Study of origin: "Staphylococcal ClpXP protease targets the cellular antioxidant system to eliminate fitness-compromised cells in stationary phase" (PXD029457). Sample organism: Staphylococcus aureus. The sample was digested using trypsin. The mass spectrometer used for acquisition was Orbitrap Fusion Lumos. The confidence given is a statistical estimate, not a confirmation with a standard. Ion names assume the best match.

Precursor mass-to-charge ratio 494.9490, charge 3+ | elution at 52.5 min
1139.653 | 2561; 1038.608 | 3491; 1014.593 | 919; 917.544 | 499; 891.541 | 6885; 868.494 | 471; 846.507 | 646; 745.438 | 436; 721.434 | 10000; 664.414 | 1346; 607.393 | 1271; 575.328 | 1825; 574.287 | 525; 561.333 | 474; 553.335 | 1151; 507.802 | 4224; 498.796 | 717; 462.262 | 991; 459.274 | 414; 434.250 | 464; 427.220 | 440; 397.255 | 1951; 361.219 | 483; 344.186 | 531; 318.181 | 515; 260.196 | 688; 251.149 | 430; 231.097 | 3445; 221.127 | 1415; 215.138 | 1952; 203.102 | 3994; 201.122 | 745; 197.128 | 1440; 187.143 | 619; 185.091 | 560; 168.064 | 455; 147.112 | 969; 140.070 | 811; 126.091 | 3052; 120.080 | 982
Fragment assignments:
147.112: y1 +K
260.196: y2 +L
397.255: y3 +H
607.393: y5 +PI
664.414: y6 +G
721.434: y7 +G
361.219: y7^2
891.541: y8 +K(+42.01)
1038.608: y9 +F
1139.653: y10 +T
231.097: b2 +TE
344.186: b3 +I
561.333: y10-H2O^2
427.220: b4-H2O
574.287: b5-H2O
203.102: a2
187.143: int(IT-CO)
197.128: int(IT-H2O)
215.138: int(IT)
251.149: int(IH)
318.181: int(FK(+42.01))
120.080: immonium F
126.091: immonium K(ac)-NH3
Match: TEITFK(+42.01)GGPIHLK (0.99)
PTMs: acetylation on K6; Calculated mass: 1481.8242 Da; Intensity explained: 74%; Bond coverage: 10 of 12; Source protein: Thiol peroxidase (tpx, P66954); Position in protein: 2-14; Precursor neutral mass: 1481.825 Da; Order not fixed by the main ion series: T1-E2, P9-I10